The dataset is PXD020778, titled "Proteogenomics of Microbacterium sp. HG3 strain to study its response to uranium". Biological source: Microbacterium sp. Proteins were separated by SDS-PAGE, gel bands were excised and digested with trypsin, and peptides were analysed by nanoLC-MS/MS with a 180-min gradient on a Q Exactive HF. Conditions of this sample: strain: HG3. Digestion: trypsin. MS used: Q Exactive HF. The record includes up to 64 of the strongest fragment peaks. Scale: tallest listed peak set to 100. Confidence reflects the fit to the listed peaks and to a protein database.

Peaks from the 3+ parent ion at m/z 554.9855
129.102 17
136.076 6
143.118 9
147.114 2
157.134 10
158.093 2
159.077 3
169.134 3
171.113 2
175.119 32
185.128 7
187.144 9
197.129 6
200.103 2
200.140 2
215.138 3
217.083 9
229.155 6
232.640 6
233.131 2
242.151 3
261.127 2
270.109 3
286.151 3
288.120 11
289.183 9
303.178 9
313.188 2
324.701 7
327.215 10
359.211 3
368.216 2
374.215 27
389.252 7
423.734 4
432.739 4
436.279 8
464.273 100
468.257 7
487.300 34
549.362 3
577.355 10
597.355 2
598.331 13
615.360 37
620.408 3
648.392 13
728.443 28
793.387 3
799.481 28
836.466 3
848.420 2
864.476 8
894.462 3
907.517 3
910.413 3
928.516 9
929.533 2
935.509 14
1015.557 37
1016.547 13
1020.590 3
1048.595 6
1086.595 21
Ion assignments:
y1: 175.119
y2: 303.178
y3: 374.215
y4: 487.300
y5: 615.360
y6: 728.443
y7: 799.481
y8: 928.516
y9: 1015.557
y10: 1086.595
b3: 327.215
b4: 464.273
b4(2+): 232.640
b5: 577.355
b5(2+): 289.183
b6: 648.392
b6(2+): 324.701
b7(2+): 368.216
b8: 864.476
b8(2+): 432.739
b9: 935.509
b9(2+): 468.257
b10: 1048.595
y1-NH3: 158.093
y2-NH3: 286.151
y5-NH3: 598.331
b7-H2O(2+): 359.211
b8-H2O(2+): 423.734
a4: 436.279
a5: 549.362
a9: 907.517
int. VA-CO: 143.118
int. LA-CO: 157.134
int. AS: 159.077
int. VA: 171.113
int. LA: 185.128
int. AQ: 200.103
int. SE: 217.083
int. LQ: 242.151
int. ASE-H2O: 270.109
int. ASE: 288.120
int. ALQ: 313.188
Likeliest peptide: RVAHLASEALQLAQR
Posterior probability: 99%
Modifications: none; Elemental formula: C71H123N25O21; Matched intensity: 85%; Backbone bonds with an ion: 12 of 14; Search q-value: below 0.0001; Measured neutral mass: 1661.935 Da